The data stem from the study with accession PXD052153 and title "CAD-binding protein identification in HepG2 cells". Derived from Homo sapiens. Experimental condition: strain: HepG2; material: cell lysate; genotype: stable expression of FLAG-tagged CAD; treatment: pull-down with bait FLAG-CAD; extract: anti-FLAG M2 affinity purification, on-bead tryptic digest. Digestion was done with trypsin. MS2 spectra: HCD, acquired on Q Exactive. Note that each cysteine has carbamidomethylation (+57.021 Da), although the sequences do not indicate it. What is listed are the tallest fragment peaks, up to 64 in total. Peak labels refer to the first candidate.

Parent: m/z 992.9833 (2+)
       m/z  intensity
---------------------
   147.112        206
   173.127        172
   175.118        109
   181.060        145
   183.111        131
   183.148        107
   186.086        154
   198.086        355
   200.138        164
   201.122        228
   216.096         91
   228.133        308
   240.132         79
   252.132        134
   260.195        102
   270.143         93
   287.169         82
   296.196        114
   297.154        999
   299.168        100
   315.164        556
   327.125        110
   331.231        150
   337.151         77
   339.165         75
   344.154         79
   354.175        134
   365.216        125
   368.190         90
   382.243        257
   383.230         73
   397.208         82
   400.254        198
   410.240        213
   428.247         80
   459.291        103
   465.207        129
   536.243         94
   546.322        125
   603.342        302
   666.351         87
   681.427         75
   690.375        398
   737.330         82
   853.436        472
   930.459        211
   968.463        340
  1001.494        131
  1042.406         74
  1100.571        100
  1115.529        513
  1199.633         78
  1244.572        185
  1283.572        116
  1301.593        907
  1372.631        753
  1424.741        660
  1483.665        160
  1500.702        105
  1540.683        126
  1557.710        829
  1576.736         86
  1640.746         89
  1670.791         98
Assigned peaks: 147.112 (y1), 260.195 (y2), 331.231 (y3), 459.291 (y4), 546.322 (y5), 603.342 (y6), 690.375 (y7), 853.436 (y8), 968.463 (y9), 1115.529 (y10), 1244.572 (y11), 1301.593 (y12), 1372.631 (y13), 1557.710 (y15), 1670.791 (y16), 228.133 (b3), 315.164 (b4), 428.247 (b5), 1283.572 (y12-H2O), 1483.665 (y14-NH3), 1540.683 (y15-NH3), 297.154 (b4-H2O), 410.240 (b5-H2O), 666.351 (b8-H2O), 200.138 (a3), 287.169 (a4), 400.254 (a5), 173.127 (internal-LS-CO), 183.111 (internal-LS-H2O), 186.086 (internal-GQ), 198.086 (internal-SQ-H2O), 201.122 (internal-LS), 216.096 (internal-SQ), 299.168 (internal-IGQ), 344.154 (internal-GSQA)
Candidate: GGLSIGQAGEFDYSGSQAIK
Match probability: 99%
Alternatives: n/a
Molecular formula: C86H133N23O31
Precursor error: -0.9 ppm
Backbone bonds with an ion: 16 of 19
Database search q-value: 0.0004
From protein: Multifunctional protein CAD (CAD, P27708)
Residues: 402-421